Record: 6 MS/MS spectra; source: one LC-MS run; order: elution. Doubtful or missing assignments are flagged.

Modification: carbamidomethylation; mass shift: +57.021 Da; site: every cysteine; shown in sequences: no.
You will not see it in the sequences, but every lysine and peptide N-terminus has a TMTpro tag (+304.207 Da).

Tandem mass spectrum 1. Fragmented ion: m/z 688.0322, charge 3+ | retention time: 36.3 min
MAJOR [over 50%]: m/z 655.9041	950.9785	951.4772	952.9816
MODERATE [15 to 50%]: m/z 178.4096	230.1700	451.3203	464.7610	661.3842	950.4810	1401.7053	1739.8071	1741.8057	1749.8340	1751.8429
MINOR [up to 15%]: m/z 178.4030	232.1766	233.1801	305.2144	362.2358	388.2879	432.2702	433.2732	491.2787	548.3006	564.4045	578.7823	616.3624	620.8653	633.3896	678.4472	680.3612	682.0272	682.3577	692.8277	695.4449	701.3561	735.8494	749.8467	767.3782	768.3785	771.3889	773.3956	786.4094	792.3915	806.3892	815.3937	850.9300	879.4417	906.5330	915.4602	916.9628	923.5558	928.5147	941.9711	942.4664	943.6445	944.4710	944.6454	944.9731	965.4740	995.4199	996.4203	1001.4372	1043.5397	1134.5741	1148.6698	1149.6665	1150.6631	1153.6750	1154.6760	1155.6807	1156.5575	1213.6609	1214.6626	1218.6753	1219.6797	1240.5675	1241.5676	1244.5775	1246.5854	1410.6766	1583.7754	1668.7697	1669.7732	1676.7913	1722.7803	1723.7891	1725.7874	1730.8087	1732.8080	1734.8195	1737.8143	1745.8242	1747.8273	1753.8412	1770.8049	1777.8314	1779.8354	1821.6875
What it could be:
- GEGLPNFDNNNIK plus a sodium ion in place of a proton (+21.982 Da), site not determined (good, 90%)
Fragment ions:
cleaved tag 305.2144
b1 362.2358
y1 451.3203
b2 491.2787
b3 548.3006
y2 564.4045
a4 633.3896
b4 661.3842
y3 678.4472
precursor-H2O³⁺ 682.0272
precursor-NH3³⁺ 682.3577
y9²⁺ 701.3561
y11²⁺ 786.4094
y12²⁺ 850.9300
y5 906.5330
y6 1043.5397
b8 1156.5575
y9 1401.7053

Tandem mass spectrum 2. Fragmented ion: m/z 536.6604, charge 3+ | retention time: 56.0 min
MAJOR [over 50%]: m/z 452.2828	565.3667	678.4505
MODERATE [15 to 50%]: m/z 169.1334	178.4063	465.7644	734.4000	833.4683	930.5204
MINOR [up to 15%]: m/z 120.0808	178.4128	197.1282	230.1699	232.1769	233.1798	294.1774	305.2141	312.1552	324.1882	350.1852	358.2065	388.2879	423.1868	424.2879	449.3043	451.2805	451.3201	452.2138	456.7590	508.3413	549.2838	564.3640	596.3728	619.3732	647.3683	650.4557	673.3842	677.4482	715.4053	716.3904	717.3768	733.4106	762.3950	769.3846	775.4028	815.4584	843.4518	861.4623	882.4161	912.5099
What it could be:
- FILPVN(-17.03)EGK (fair, 75%)
Fragment ions:
immonium F 120.0808
int. PV-CO 169.1334
int. PV 197.1282
cleaved tag 305.2141
int. PVN(-17.03)E 423.1868
a1 424.2879
y1 451.3201
b1 452.2828
y6-H2O²⁺ 456.7590
y6²⁺ 465.7644
y2 508.3413
b2 565.3667
y3-H2O 619.3732
a3 650.4557
b3 678.4505
y4-H2O 716.3904
y4-NH3 717.3768
y4 734.4000
y5-H2O 815.4584
y5 833.4683
y6-H2O 912.5099
y6 930.5204

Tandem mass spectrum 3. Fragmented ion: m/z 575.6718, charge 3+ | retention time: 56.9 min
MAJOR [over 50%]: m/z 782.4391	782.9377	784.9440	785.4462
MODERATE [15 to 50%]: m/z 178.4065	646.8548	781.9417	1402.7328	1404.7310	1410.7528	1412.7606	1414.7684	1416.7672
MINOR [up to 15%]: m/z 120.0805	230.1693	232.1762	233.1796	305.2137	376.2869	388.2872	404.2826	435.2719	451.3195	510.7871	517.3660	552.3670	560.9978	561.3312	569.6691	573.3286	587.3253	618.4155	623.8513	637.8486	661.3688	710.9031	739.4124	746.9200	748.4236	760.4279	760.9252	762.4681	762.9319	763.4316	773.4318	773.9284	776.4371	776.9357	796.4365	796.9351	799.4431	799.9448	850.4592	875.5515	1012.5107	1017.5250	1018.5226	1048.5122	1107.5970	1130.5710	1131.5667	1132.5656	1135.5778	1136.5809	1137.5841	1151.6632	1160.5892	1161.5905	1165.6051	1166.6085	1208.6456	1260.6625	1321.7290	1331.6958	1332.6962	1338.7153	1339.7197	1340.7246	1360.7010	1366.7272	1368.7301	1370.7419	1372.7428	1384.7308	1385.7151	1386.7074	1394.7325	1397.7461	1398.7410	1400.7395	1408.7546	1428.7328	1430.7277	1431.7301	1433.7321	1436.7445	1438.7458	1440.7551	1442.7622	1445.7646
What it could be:
- VLTSGIFETK with a sodium ion in place of a proton (+21.982 Da); the site is not settled (tentative, 40%)
Fragment ions:
immonium F 120.0805
cleaved tag 305.2137
a1 376.2869
b1 404.2826
y1 451.3195
y6²⁺ 510.7871
b2 517.3660
y2 552.3670
precursor-H2O³⁺ 569.6691
b3 618.4155
y9²⁺ 661.3688
b5 762.4681
y4 850.4592
b6 875.5515
y7 1107.5970
y8 1208.6456
y9 1321.7290

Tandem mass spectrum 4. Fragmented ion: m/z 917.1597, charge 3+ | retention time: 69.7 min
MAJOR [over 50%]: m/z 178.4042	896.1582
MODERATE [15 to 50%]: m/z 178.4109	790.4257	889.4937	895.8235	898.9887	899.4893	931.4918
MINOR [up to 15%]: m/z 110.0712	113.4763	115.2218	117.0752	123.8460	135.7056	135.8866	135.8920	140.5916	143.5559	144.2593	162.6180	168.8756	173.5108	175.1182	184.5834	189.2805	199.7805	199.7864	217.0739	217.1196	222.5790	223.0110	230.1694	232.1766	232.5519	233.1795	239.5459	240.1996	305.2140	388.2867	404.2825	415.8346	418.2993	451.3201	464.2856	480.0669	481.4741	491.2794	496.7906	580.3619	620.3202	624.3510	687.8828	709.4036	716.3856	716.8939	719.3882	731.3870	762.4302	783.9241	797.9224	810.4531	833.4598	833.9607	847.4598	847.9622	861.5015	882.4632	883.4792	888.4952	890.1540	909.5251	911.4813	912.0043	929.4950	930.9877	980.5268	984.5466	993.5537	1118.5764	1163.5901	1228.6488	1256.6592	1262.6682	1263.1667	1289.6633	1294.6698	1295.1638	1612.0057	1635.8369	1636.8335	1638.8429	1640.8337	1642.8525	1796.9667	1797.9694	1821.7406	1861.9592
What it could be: no reliable match

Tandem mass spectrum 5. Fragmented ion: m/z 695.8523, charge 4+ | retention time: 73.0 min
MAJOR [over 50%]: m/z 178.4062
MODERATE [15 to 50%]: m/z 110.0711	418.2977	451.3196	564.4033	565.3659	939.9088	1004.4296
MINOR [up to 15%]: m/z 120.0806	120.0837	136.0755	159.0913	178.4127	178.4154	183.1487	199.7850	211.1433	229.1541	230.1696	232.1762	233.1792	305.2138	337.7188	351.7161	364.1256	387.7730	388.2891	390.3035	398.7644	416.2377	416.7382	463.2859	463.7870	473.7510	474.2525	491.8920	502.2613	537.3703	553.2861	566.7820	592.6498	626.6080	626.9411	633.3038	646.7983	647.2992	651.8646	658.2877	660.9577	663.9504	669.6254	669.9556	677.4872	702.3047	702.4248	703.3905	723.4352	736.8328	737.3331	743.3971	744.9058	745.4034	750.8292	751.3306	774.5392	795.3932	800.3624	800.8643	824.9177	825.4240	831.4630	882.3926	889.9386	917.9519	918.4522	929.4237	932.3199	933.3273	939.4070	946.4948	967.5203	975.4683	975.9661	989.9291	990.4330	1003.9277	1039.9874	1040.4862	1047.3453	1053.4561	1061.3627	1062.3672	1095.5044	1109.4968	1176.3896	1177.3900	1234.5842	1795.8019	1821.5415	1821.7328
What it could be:
- LFHEDGECWVYDEPLLK with a sodium ion in place of a proton (+21.982 Da); the site is not settled (good, 90%)
Fragment ions:
immonium H 110.0711
immonium F 120.0806
immonium Y 136.0755
immonium W 159.0913
int. PL-CO 183.1487
int. PL 211.1433
cleaved tag 305.2138
b3²⁺ 351.7161
y4²⁺ 387.7730
a1 390.3035
b4²⁺ 416.2377
b4²⁺ iso1 416.7382
b1 418.2977
y1 451.3196
b5²⁺ 473.7510
b6²⁺ 502.2613
a2 537.3703
y2 564.4033
b2 565.3659
b7²⁺ 566.7820
b8²⁺ 646.7983
y8²⁺ 651.8646
y3 677.4872
b3 702.4248
y9²⁺ 744.9058
y9²⁺ iso1 745.4034
y4 774.5392
y10²⁺ 824.9177
y10²⁺ iso1 825.4240
b4 831.4630
y12²⁺ 917.9519
b12²⁺ 939.4070
b12²⁺ iso1 939.9088
b5 946.4948
y13²⁺ 975.4683
b13²⁺ 1003.9277
y14²⁺ 1039.9874

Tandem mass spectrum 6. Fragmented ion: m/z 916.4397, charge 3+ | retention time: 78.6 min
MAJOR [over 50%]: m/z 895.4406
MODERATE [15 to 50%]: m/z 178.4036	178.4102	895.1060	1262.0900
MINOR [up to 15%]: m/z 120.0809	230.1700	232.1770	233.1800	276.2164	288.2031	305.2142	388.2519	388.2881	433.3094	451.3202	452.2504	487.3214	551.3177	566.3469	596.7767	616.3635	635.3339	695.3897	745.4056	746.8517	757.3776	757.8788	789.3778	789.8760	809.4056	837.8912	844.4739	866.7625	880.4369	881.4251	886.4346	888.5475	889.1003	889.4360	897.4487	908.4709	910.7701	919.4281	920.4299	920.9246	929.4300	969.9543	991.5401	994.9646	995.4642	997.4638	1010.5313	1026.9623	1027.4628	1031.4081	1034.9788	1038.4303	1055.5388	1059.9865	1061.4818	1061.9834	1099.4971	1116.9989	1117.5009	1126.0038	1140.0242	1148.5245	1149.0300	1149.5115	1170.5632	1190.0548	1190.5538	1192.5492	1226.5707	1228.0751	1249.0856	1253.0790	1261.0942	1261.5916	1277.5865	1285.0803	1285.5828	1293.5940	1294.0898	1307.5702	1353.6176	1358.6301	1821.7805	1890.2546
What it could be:
- M(+15.99)VEEVFSNAIDCLSDEDK with a sodium ion in place of a proton (+21.982 Da) (unlocalised) (tentative, 40%)
Fragment ions:
immonium F 120.0809
cleaved tag 305.2142
y1-H2O 433.3094
y1 451.3202
b1 452.2504
b2-CH4SO 487.3214
b2 551.3177
y2 566.3469
b3-CH4SO 616.3635
y3 695.3897
b4-CH4SO 745.4056
b4 809.4056
b5-CH4SO 844.4739
precursor-CH4SO³⁺ 895.1060
y5 897.4487
b5 908.4709
precursor-NH3³⁺ 910.7701
y13²⁺ 920.4299
y13²⁺ iso1 920.9246
y14²⁺ 969.9543
b6-CH4SO 991.5401
y6 1010.5313
b6 1055.5388
y17-NH3²⁺ 1140.0242
y17²⁺ 1148.5245
y17²⁺ iso1 1149.0300
y7 1170.5632
y8 1307.5702

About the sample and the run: Sample origin: Homo sapiens. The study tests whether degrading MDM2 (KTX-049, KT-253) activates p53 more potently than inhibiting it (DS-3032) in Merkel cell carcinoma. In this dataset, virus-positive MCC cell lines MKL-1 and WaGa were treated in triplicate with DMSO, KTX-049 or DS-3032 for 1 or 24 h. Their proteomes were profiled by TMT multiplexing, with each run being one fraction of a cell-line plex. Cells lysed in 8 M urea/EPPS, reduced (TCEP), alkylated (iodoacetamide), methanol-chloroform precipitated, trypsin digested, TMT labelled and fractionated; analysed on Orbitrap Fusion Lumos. Peptides were generated by digestion with trypsin. Data were collected with HCD fragmentation on Orbitrap Fusion Lumos.